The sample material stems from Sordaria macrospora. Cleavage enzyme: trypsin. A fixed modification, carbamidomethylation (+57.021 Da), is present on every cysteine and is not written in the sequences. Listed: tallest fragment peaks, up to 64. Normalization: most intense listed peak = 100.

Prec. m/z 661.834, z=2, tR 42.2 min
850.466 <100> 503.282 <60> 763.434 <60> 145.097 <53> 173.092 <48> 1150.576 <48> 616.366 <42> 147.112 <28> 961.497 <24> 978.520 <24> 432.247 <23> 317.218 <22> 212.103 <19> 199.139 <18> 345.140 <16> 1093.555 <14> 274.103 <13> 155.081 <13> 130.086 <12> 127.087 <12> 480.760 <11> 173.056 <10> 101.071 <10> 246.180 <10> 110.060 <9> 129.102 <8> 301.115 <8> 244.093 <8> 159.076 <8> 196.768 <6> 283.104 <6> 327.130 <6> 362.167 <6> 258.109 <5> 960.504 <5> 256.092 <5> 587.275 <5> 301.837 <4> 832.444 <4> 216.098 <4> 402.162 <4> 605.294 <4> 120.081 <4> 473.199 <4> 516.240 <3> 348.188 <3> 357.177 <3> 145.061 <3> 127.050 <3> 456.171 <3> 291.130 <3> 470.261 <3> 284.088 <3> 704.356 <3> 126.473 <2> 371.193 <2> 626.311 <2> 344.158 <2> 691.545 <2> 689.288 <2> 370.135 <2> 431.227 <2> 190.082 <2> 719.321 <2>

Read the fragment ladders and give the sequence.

Neutral precursor mass: 1321.653 Da, from m/z 661.834 at charge 2+.

y series, C-terminal residue first, counted from water plus a proton (19.018):
y1 147.112: +128.094 = K
y2 246.180: +99.068 = V
y3 317.218: +71.038 = A
y4 432.247: +115.029 = D
y5 503.282: +71.035 = A
y6 616.366: +113.084 = L/I
y7 763.434: +147.068 = F
y8 850.466: +87.032 = S
y9 978.520: +128.054 = Q
y10 1093.555: +115.035 = D
y11 1150.576: +57.021 = G
The gap from the last y ion to the whole peptide (MH+) is 172.08, which corresponds to maybe A + T; order not shown

b series, N-terminal residue first, counted from a proton (1.007):
b2 173.092: +172.085 = maybe A + T; order not shown
b4 345.140: +172.048 = maybe D + G; order not shown
b5 473.199: +128.059 = Q

The steps fix [172.085 Da]GDQSFLADAVK, where a mass stands for residues that they leave open. Each L may be isoleucine.

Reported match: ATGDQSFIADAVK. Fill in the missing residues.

Gap 172.085 -> AT (172.085)
Whole peptide: calculated 1321.651 Da, measured 1321.653.

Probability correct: 99%
Peaks accounted for:
y1	147.112
y2	246.180
y3	317.218
y4	432.247
y5	503.282
y6	616.366
y7	763.434
y8	850.466
y9	978.520
y10	1093.555
y11	1150.576
y12++	626.311
b2	173.092
b4	345.140
b5	473.199
y1-H2O	129.102
y1-NH3	130.086
y9-NH3	961.497
y9-H2O++	480.760
b2-H2O	155.081
b3-H2O	212.103
b4-H2O	327.130
b5-NH3	456.171
b7-H2O	689.288
a2	145.097
int GD-CO	145.061
int TG	159.076
int GD	173.056
int QS	216.098
int DQ	244.093
int TGD-H2O	256.092
int ADA	258.109
int TGD	274.103
int GDQ	301.115
int SFI	348.188
int ADAV	357.177
int IADA	371.193
int TGDQ	402.162
Imm-Q	101.071
Imm-F	120.081